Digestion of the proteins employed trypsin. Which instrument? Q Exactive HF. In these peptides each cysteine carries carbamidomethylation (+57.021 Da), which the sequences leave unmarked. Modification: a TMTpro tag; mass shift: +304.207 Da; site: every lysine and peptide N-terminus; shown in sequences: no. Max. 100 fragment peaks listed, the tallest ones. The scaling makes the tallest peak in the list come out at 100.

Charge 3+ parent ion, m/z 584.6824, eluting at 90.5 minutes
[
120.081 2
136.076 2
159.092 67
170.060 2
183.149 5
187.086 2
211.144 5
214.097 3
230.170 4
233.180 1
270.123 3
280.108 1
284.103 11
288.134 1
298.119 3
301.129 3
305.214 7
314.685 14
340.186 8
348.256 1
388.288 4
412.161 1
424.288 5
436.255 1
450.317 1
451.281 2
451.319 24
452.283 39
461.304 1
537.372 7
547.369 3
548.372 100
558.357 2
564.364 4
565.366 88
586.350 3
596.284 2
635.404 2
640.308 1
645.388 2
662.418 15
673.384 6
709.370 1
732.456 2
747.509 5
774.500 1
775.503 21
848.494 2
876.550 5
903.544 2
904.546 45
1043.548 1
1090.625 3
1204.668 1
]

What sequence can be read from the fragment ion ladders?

From precursor m/z 584.6824 and charge 3+, the neutral mass comes to 1751.025 Da.

y series, reading in from the C-terminus, initial value water plus a proton (19.018):
y1 451.319: +432.301 = K(+304.21)
y2 548.372: +97.053 = P
y4 848.494: +300.122 = possibly H + Y, or N + W
MH+ minus the last y ion: 903.54 = unidentified residues

Starting from a proton (1.007), the b series reads from the N-terminus:
b1 452.283: +451.276 = F with the terminal +304.21
b2 565.366: +113.083 = L/I
b3 662.418: +97.052 = P
b4 775.503: +113.085 = L/I
b5 904.546: +129.043 = E
b6 1090.625: +186.079 = W
b7 1204.668: +114.043 = N
End of the b ladder to MH+ - H2O: 529.35 = possibly K(+304.21) + P

Matched peptide: FIPLEWNPK. Calculated mass: 1751.027 Da. These steps cannot tell L from I.

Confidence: firm, 99%
Ions assigned: {"y2": 548.372, "b2": 565.366, "imm W": 159.092, "b5": 904.546, "b1": 452.283, "y1": 451.319, "b4": 775.503, "b3": 662.418, "int(PLE)": 340.186, "a2": 537.372, "cleaved tag": 305.214, "a1": 424.288, "a4": 747.509, "a5": 876.550, "int(IP)": 211.144, "int(IP-CO)": 183.149, "int(WN)": 301.129, "b6": 1090.625, "imm F": 120.081, "y4": 848.494, "y3-NH3": 645.388, "b7": 1204.668, "int(PLEWN)": 640.308}